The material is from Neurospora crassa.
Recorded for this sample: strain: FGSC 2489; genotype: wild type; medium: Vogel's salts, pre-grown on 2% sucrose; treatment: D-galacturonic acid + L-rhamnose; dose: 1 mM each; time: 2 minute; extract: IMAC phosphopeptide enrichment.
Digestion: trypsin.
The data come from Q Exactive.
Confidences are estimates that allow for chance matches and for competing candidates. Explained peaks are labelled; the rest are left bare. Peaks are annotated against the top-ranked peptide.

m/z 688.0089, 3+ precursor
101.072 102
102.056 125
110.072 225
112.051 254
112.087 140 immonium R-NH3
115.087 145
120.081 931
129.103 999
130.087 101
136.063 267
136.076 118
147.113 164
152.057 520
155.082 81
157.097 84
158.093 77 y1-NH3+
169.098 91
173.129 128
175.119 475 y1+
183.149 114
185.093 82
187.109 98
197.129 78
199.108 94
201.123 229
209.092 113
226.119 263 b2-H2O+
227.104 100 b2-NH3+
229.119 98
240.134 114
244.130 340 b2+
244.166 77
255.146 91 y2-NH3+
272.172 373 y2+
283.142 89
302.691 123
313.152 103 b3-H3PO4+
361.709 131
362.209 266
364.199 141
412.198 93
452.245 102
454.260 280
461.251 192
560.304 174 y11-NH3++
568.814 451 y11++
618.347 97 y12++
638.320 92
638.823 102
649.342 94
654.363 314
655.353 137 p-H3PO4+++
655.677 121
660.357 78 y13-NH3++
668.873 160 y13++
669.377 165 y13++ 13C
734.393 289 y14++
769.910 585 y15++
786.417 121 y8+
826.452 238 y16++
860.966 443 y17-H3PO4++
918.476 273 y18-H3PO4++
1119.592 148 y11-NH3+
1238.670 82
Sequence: KDS[Phospho]IAMTVPPRPSTTAGPR, 99%
Modified residues: phosphorylation on S3 | Elemental formula: C84H145N26O30PS | Precursor mass error: -1.4 ppm | Protein match: Transcription initiation factor TFIID subunit 2 (NCU02052, V5IP24) | Residues: 1306-1324 | Precursor neutral mass: 2061.005 Da | Stretches of unproven order: K1-D2, P9-R11, P12-G17